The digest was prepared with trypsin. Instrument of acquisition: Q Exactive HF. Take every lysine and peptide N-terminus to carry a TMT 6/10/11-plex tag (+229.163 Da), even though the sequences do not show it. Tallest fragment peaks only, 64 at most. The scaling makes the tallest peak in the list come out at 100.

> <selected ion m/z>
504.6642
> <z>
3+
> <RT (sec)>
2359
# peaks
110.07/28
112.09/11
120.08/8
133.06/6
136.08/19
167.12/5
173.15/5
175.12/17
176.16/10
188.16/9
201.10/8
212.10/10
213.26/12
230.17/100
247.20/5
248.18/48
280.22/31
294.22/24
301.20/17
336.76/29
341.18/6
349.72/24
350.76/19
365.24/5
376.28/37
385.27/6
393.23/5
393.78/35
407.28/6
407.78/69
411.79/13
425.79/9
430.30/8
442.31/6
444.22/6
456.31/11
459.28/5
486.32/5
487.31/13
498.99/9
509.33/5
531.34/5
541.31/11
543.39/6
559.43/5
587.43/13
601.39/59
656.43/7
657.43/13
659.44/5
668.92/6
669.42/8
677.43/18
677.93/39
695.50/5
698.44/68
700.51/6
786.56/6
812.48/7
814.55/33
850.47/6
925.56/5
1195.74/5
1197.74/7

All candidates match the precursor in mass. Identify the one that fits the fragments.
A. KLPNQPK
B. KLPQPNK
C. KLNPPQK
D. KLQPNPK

C, that is, KLNPPQK.

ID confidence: 0.99
Ion assignments: 212.10 [int. NP] | 230.17 [tag ion] | 294.22 [b1++] | 301.20 [y3++] | 349.72 [y4++] | 350.76 [b2++] | 376.28 [y1] | 407.78 [b3++] | 456.31 [b4++] | 486.32 [y2-H2O] | 487.31 [y2-NH3] | 498.99 [precursor-NH3+++] | 559.43 [a1] | 587.43 [b1] | 601.39 [y3] | 698.44 [y4] | 700.51 [b2] | 786.56 [a3] | 812.48 [y5] | 814.55 [b3] | 925.56 [y6]